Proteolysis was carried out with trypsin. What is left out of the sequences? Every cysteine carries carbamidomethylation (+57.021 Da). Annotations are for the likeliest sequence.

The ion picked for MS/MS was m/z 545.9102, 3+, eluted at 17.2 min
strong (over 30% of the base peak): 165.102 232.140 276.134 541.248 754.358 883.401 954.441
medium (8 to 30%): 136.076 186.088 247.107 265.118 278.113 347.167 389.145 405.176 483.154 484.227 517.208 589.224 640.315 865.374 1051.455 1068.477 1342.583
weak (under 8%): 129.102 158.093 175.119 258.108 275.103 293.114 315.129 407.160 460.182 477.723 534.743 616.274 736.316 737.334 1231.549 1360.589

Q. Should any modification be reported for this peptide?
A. No reportable modification.

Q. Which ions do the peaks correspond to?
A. y1 +R at 175.119 | y2 +G at 232.140 | y3 +D at 347.167 | y4 +H at 484.227 | y5 +G at 541.248 | y6 +V at 640.315 | y7 +N at 754.358 | y8 +E at 883.401 | y9 +A at 954.441 | y9^2 at 477.723 | y10 +N at 1068.477 | y10^2 at 534.743 | y11 +Y at 1231.549 | y11^2 at 616.274 | y12 +E at 1360.589 | b2 +FQ at 276.134 | b3 +E at 405.176 | y1-NH3 at 158.093 | y7-NH3 at 737.334 | y10-NH3 at 1051.455 | y12-H2O at 1342.583 | y13-NH3^2 at 736.316 | int(NA) at 186.088 | int(QE) at 258.108 | int(EY-CO) at 265.118 | int(EY-H2O) at 275.103 | int(YN) at 278.113 | int(EY) at 293.114 | int(NAE) at 315.129 | imm. Y at 136.076

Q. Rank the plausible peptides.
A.
* FQEYNAENVGHDGR (prob. 99%)

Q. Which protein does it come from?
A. Ribosomal protein S35, mitochondrial (SMACR_06823, A0A8S8ZPT9), residues 307 to 320.

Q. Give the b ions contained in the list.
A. b2 and b3.

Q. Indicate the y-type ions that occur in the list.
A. y1, y2, y3, y4, y5, y6, y7, y8, y9, y10, y11 and y12.